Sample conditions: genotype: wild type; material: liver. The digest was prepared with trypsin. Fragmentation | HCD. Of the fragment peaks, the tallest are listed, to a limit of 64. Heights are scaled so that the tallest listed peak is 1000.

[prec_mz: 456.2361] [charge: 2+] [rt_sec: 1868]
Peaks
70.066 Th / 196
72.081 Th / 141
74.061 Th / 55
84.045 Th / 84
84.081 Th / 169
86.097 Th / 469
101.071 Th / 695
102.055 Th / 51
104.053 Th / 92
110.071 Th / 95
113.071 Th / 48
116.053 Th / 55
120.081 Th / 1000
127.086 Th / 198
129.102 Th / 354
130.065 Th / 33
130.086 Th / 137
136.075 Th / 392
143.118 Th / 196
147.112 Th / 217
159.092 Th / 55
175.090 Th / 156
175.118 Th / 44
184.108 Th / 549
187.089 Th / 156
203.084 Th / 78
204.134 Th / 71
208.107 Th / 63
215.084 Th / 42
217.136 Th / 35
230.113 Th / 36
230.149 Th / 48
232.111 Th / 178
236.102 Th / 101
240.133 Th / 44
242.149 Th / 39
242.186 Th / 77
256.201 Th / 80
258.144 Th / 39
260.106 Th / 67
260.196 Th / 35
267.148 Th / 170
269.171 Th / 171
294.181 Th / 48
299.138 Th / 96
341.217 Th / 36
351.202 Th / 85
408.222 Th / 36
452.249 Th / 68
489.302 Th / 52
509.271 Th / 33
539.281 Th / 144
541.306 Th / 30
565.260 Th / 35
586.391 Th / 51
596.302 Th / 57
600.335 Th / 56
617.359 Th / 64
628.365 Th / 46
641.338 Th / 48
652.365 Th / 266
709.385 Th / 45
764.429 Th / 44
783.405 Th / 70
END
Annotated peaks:
m/z 74.061: imm(T)
m/z 84.081: imm(K-NH3)
m/z 86.097: imm(L/I)
m/z 101.071: a1+
m/z 104.053: imm(M)
m/z 120.081: imm(F)
m/z 129.102: y1-H2O+
m/z 130.086: y1-NH3+
m/z 147.112: y1+
m/z 232.111: a2+
m/z 260.106: b2+
m/z 294.181: y2+
m/z 351.202: y3+
m/z 452.249: y4+
m/z 539.281: y5+
m/z 652.365: y6+
m/z 783.405: y7+
Peptide call: (cam)-AMLSTGFK - 90%
Modifications: carbamidomethylation on the N-terminus; Calculated mass: 910.4582 Da; Error: -0.6 ppm; Intensity explained: 49%; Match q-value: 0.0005; Neutral mass: 910.458 Da; Stretches of unproven order: none